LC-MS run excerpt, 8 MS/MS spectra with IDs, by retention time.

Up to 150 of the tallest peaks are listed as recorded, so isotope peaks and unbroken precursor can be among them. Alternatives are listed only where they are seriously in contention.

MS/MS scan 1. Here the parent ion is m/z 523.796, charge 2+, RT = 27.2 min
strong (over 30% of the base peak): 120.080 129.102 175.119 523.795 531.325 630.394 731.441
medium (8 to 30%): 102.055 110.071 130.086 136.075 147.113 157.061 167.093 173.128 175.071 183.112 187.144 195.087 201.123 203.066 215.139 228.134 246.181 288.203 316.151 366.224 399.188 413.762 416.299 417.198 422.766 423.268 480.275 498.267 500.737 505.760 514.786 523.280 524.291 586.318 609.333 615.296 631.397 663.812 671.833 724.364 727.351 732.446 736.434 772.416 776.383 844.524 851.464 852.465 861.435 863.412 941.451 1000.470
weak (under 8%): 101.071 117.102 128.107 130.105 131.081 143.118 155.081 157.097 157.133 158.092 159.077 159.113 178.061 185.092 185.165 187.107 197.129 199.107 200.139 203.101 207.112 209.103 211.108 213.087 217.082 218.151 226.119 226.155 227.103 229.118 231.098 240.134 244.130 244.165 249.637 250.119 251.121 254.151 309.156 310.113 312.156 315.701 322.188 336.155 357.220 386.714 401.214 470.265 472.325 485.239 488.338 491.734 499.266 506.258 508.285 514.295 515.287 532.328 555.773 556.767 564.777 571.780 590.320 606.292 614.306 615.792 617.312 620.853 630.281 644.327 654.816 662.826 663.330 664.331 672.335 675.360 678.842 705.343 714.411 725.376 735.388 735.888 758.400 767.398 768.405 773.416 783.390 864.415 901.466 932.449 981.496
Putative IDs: {"SDLTVDKLR": "confident"}
Calculated mass: 1045.5768 Da
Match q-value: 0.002
Annotated peaks:
- 158.09: y1-17
- 175.07: a2
- 175.12: y1
- 203.07: b2
- 288.20: y2
- 315.70: y5^2+
- 316.15: b3
- 357.22: y6-18^2+
- 366.22: y6^2+
- 399.19: b4-18
- 413.76: y7-18^2+
- 416.30: y3
- 417.20: b4
- 422.77: y7^2+
- 423.27: y7^2+ isotope
- 480.28: y8^2+
- 514.30: y4-17
- 514.79: p-18^2+
- 515.29: p-18^2+ isotope
- 523.80: p^2+
- 531.33: y4
- 532.33: y4 isotope
- 630.39: y5
- 631.40: y5 isotope
- 714.41: y6-17
- 731.44: y6
- 732.45: y6 isotope
- 844.52: y7

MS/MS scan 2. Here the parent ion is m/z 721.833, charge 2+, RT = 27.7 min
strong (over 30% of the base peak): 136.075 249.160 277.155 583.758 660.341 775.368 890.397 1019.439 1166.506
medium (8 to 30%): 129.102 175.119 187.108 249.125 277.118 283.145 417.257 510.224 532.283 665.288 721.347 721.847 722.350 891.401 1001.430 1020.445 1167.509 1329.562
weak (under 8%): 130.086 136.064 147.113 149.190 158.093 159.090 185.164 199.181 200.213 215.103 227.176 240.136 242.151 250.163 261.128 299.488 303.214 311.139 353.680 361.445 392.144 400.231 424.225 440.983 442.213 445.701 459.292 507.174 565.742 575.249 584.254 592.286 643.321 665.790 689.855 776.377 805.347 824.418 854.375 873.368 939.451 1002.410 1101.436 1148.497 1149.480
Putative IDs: {"LYFEDDQDNKR": "confident"}
Calculated mass: 1441.6474 Da
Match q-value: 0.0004
Annotated peaks:
- 136.08: imm Y
- 158.09: y1-17
- 175.12: y1
- 249.13: internal-FE-28
- 249.16: a2
- 250.16: a2 isotope
- 277.12: internal-FE
- 277.16: b2
- 283.15: internal-YF-28
- 303.21: y2
- 311.14: internal-YF
- 392.14: internal-FED
- 400.23: y3-17
- 417.26: y3
- 424.23: b3
- 445.70: y7^2+
- 507.17: internal-FEDD
- 510.22: y8^2+
- 532.28: y4
- 575.25: y9-17^2+
- 583.76: y9^2+
- 643.32: y5-17
- 660.34: y5
- 665.29: y10^2+
- 665.79: y10^2+ isotope
- 775.37: y6
- 776.38: y6 isotope
- 873.37: y7-17
- 890.40: y7
- 891.40: y7 isotope
- 1001.43: y8-18
- 1002.41: y8-17
- 1019.44: y8
- 1020.45: y8 isotope
- 1148.50: y9-18
- 1149.48: y9-17
- 1166.51: y9
- 1167.51: y9 isotope
- 1329.56: y10

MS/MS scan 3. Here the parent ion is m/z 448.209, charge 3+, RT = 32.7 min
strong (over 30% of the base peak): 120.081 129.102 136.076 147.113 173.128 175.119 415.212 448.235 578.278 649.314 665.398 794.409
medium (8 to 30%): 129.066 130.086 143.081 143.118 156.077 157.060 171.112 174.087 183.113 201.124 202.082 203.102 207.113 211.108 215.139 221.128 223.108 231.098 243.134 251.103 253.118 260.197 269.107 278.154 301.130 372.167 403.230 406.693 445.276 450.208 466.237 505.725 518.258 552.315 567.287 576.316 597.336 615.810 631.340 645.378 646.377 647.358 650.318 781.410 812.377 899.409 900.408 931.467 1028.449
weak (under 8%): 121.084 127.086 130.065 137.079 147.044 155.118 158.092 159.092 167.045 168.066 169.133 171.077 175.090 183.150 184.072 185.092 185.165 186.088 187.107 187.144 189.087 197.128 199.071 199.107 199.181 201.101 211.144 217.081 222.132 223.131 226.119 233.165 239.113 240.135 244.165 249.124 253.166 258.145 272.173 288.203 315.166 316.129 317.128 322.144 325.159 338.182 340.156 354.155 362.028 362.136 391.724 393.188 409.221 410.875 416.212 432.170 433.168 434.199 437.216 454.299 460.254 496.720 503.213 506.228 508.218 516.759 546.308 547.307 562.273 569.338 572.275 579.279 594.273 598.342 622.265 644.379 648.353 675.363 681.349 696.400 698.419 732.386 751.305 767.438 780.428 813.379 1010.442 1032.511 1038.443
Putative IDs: {"NSLESYAYHMK": "confident"}
Calculated mass: 1341.6023 Da
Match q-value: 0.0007
Annotated peaks:
- 129.10: y1-18
- 130.09: y1-17
- 136.08: imm Y
- 137.08: imm Y isotope
- 147.11: y1
- 174.09: a2
- 175.09: a2 isotope
- 184.07: b2-18
- 202.08: b2
- 278.15: y2
- 315.17: b3
- 325.16: y5^2+
- 372.17: internal-AYH
- 406.69: y6^2+
- 415.21: y3
- 416.21: y3 isotope
- 432.17: internal-YHM
- 450.21: y7^2+
- 505.73: y8-18^2+
- 506.23: y8-18^2+ isotope
- 578.28: y4
- 579.28: y4 isotope
- 649.31: y5
- 650.32: y5 isotope
- 812.38: y6
- 813.38: y6 isotope
- 899.41: y7
- 900.41: y7 isotope
- 1010.44: y8-18
- 1028.45: y8

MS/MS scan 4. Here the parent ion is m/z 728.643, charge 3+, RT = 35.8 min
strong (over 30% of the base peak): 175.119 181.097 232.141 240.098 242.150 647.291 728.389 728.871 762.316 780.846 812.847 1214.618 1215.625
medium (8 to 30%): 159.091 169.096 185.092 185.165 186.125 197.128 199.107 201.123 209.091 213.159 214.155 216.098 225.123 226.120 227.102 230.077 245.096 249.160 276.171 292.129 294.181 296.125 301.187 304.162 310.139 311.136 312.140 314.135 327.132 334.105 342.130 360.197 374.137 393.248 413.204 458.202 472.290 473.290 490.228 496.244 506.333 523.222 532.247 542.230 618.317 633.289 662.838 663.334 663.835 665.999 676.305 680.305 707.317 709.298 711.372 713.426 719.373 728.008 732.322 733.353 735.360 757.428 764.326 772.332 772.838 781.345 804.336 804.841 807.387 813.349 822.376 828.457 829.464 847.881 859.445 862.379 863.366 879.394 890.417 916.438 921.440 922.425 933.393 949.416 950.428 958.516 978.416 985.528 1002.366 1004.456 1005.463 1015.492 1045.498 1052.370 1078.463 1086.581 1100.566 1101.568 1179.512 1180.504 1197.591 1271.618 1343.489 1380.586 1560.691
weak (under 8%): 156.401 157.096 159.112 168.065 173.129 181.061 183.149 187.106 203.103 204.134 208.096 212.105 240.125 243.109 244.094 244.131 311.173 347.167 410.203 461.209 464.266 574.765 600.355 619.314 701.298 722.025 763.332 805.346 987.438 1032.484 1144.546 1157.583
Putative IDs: {"M(ox)PESVPM(ox)DNFNKDWNDGR": "confident"}
Calculated mass: 2182.9048 Da
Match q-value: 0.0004
Annotated peaks:
- 159.09: imm W
- 175.12: y1
- 181.10: b2-64
- 232.14: y2
- 245.10: b2
- 296.13: internal-PES-18
- 310.14: b3-64
- 314.14: internal-PES
- 347.17: y3
- 374.14: b3
- 413.20: internal-PESV
- 461.21: y4
- 496.24: b5-64
- 542.23: b5-18
- 633.29: y10^2+
- 647.29: y5
- 732.32: y12-64^2+
- 762.32: y6
- 764.33: y12^2+
- 780.85: y13-64^2+
- 781.35: y13-64^2+ isotope
- 804.34: b7
- 805.35: b7 isotope
- 812.85: y13^2+
- 813.35: y13^2+ isotope
- 862.38: y14^2+
- 890.42: y7
- 987.44: y8-17
- 1004.46: y8
- 1005.46: y8 isotope
- 1380.59: y11
- 1560.69: y13-64

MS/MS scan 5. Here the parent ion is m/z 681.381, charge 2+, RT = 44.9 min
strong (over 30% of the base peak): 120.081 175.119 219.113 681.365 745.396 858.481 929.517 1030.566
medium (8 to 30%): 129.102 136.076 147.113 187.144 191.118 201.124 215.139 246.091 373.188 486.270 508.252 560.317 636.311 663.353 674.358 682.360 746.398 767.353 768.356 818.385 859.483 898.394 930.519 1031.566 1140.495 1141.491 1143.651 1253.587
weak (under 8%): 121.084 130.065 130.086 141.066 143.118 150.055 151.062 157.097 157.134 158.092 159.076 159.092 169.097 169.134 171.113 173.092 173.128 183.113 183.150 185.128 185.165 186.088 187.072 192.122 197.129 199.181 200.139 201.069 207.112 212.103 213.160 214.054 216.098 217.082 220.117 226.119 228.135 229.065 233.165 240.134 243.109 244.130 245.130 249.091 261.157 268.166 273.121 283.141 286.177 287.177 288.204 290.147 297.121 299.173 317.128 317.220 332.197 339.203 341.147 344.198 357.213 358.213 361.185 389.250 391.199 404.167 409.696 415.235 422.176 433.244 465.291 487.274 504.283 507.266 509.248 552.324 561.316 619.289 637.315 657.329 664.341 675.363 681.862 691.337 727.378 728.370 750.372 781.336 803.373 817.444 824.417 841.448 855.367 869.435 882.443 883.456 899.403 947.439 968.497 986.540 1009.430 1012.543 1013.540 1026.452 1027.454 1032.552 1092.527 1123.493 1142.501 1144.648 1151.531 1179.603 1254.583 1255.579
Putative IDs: {"AFITALANGNTIR": "confident"}
Calculated mass: 1360.7463 Da
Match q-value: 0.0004
Annotated peaks:
- 120.08: imm F
- 121.08: imm F isotope
- 157.13: internal-AL-28
- 158.09: y1-17
- 173.09: internal-TA
- 175.12: y1
- 185.13: internal-AL
- 186.09: internal-AN
- 187.14: internal-IT-28
- 191.12: a2
- 192.12: a2 isotope
- 197.13: internal-IT-18
- 215.14: internal-IT
- 216.10: internal-NT
- 219.11: b2
- 220.12: b2 isotope
- 243.11: internal-ANG
- 268.17: internal-ITA-18
- 273.12: internal-GNT
- 286.18: internal-ITA
- 288.20: y2
- 299.17: internal-LAN
- 332.20: b3
- 357.21: internal-TALA
- 389.25: y3
- 415.24: b4-18
- 433.24: b4
- 486.27: b5-18
- 487.27: b5-18 isotope
- 504.28: b5
- 560.32: y5
- 561.32: y5 isotope
- 657.33: y6-17
- 674.36: y6
- 675.36: y6 isotope
- 728.37: y7-17
- 745.40: y7
- 746.40: y7 isotope
- 858.48: y8
- 859.48: y8 isotope
- 929.52: y9
- 930.52: y9 isotope
- 1013.54: y10-17
- 1030.57: y10
- 1031.57: y10 isotope
- 1143.65: y11
- 1144.65: y11 isotope

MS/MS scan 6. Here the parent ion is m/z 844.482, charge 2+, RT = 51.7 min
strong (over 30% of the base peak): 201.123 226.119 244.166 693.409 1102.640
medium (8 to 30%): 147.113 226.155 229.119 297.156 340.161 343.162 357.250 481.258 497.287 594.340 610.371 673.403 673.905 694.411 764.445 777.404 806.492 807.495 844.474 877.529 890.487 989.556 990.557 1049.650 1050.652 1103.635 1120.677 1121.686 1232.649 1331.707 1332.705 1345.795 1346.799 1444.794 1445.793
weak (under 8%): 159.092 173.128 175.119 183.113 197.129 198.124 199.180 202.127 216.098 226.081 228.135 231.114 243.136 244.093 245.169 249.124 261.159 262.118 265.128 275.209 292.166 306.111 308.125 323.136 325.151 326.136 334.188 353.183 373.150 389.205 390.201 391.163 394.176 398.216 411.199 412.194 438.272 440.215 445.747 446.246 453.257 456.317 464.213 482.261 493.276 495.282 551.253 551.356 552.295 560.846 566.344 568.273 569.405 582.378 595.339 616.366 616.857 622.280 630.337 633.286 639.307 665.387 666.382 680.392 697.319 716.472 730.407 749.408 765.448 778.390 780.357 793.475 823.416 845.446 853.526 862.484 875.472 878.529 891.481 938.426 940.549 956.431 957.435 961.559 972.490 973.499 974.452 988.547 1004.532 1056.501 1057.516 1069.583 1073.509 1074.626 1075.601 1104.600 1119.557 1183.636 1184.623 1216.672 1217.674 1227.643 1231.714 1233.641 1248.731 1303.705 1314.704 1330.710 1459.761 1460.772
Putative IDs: {"DINPQAPVHFLVIPK": "confident"}
Calculated mass: 1686.9457 Da
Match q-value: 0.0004
Annotated peaks:
- 147.11: y1
- 197.13: internal-PV
- 198.12: internal-PQ-28
- 201.12: a2
- 202.13: a2 isotope
- 226.12: internal-PQ
- 226.16: y2-18
- 228.14: internal-IN
- 229.12: b2
- 244.17: y2
- 245.17: y2 isotope
- 261.16: internal-FL
- 297.16: internal-PQA
- 325.15: b3-18
- 326.14: b3-17
- 334.19: internal-PVH
- 340.16: internal-NPQ
- 343.16: b3
- 357.25: y3
- 398.22: internal-HFL
- 411.20: internal-NPQA
- 440.22: b4
- 456.32: y4
- 481.26: internal-PVHF
- 482.26: internal-PVHF isotope
- 493.28: internal-PQAPV
- 497.29: internal-VHFL
- 551.25: b5-17
- 560.85: y10^2+
- 568.27: b5
- 569.41: y5
- 594.34: internal-PVHFL
- 595.34: internal-PVHFL isotope
- 616.37: y11-17^2+
- 622.28: b6-17
- 630.34: internal-PQAPVH
- 639.31: b6
- 673.40: y12^2+
- 673.91: y12^2+ isotope
- 693.41: internal-PVHFLV
- 694.41: internal-PVHFLV isotope
- 716.47: y6
- 844.47: p^2+
- 853.53: y7
- 972.49: b9
- 973.50: b9 isotope
- 1049.65: y9
- 1050.65: y9 isotope
- 1119.56: b10
- 1120.68: y10
- 1121.69: y10 isotope
- 1231.71: y11-17
- 1232.65: b11
- 1248.73: y11
- 1331.71: b12
- 1332.71: b12 isotope
- 1345.80: y12
- 1346.80: y12 isotope
- 1444.79: b13
- 1445.79: b13 isotope

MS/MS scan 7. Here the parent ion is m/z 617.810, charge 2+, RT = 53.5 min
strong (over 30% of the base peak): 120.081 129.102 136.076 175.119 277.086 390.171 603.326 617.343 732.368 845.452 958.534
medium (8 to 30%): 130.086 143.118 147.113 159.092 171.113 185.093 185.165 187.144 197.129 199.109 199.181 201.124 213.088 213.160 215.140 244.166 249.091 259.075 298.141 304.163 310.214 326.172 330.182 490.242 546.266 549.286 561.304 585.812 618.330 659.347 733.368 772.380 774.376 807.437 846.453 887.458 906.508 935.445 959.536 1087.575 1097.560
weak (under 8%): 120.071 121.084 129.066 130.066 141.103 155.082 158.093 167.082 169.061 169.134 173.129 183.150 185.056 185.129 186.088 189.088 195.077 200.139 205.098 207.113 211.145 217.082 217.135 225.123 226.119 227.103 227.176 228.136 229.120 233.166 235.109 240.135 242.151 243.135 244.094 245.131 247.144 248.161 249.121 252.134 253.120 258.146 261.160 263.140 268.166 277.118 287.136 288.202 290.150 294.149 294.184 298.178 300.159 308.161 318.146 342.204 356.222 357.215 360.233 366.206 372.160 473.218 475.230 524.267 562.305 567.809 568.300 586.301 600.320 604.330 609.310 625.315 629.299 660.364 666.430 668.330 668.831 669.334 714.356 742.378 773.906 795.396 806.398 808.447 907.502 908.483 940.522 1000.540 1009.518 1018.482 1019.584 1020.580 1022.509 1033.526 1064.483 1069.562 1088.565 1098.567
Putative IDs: {"M(ox)ELLELWER": "confident"}
Calculated mass: 1233.6064 Da
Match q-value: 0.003
Annotated peaks:
- 158.09: y1-17
- 159.09: imm W
- 175.12: y1
- 199.18: internal-LL-28
- 213.09: b2-64
- 215.14: internal-EL-28
- 225.12: internal-EL-18
- 227.18: internal-LL
- 243.14: internal-EL
- 249.09: a2
- 259.08: b2-18
- 277.09: b2
- 287.14: y2-17
- 304.16: y2
- 326.17: b3-64
- 356.22: internal-ELL
- 372.16: b3-18
- 390.17: b3
- 473.22: y3-17
- 490.24: y3
- 568.30: b5-64
- 585.81: p-64^2+
- 586.30: y4-17
- 603.33: y4
- 604.33: y4 isotope
- 714.36: y5-18
- 732.37: y5
- 733.37: y5 isotope
- 845.45: y6
- 846.45: y6 isotope
- 940.52: y7-18
- 958.53: y7
- 959.54: y7 isotope
- 1069.56: y8-18
- 1087.58: y8

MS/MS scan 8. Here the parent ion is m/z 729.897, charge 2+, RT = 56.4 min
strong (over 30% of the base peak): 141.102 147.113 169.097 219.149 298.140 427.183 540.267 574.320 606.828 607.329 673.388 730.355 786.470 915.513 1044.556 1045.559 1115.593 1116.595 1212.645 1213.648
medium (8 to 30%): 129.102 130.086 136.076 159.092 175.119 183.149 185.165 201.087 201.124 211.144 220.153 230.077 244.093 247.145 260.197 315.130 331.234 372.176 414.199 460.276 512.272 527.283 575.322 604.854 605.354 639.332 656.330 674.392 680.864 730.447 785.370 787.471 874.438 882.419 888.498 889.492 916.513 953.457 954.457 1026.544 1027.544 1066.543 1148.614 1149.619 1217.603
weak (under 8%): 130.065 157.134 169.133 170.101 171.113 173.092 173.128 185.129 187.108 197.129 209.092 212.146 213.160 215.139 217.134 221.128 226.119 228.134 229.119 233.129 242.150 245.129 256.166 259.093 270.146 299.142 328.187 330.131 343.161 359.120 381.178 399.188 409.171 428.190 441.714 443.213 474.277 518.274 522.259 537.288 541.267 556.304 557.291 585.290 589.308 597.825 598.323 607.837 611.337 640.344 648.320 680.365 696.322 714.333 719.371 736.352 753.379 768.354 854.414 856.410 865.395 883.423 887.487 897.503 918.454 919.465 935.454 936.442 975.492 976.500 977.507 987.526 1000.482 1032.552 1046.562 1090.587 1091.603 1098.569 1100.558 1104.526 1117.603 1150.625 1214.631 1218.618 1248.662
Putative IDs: {"VFPAEELVNEAIK": "confident"}
Calculated mass: 1457.7766 Da
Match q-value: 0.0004
Annotated peaks:
- 129.10: y1-18
- 130.09: y1-17
- 141.10: internal-PA-28
- 147.11: y1
- 157.13: internal-AI-28
- 169.10: internal-PA
- 170.10: internal-PA isotope
- 173.09: internal-AE-28
- 185.13: internal-AI
- 185.17: internal-LV-28
- 201.09: internal-AE
- 213.16: internal-LV
- 217.13: internal-FP-28
- 219.15: a2
- 220.15: a2 isotope
- 244.09: internal-NE
- 245.13: internal-FP
- 247.15: b2
- 259.09: internal-EE
- 260.20: y2
- 298.14: internal-PAE
- 299.14: internal-PAE isotope
- 315.13: internal-NEA
- 330.13: internal-AEE
- 331.23: y3
- 343.16: internal-VNE
- 372.18: internal-EEL
- 414.20: internal-VNEA
- 427.18: internal-PAEE
- 428.19: internal-PAEE isotope
- 443.21: internal-AEEL
- 460.28: y4
- 540.27: internal-PAEEL
- 541.27: internal-PAEEL isotope
- 556.30: y5-18
- 557.29: y5-17
- 574.32: y5
- 575.32: y5 isotope
- 597.83: y11-18^2+
- 598.32: y11-18^2+ isotope
- 606.83: y11^2+
- 607.33: y11^2+ isotope
- 639.33: internal-PAEELV
- 673.39: y6
- 674.39: y6 isotope
- 680.37: y12^2+
- 680.86: y12^2+ isotope
- 786.47: y7
- 787.47: y7 isotope
- 897.50: y8-18
- 915.51: y8
- 916.51: y8 isotope
- 1026.54: y9-18
- 1027.54: y9-18 isotope
- 1044.56: y9
- 1045.56: y9 isotope
- 1046.56: y9 2nd isotope
- 1098.57: y10-17
- 1115.59: y10
- 1116.60: y10 isotope
- 1117.60: y10 2nd isotope
- 1212.65: y11
- 1213.65: y11 isotope

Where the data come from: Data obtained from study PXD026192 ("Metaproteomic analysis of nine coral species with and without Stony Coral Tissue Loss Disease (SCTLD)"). Sample conditions: organism: Meandrina meandrites; material: coral nubbin (tissue with skeleton). The digest was prepared with trypsin. MS/MS acquired on Orbitrap Fusion Lumos.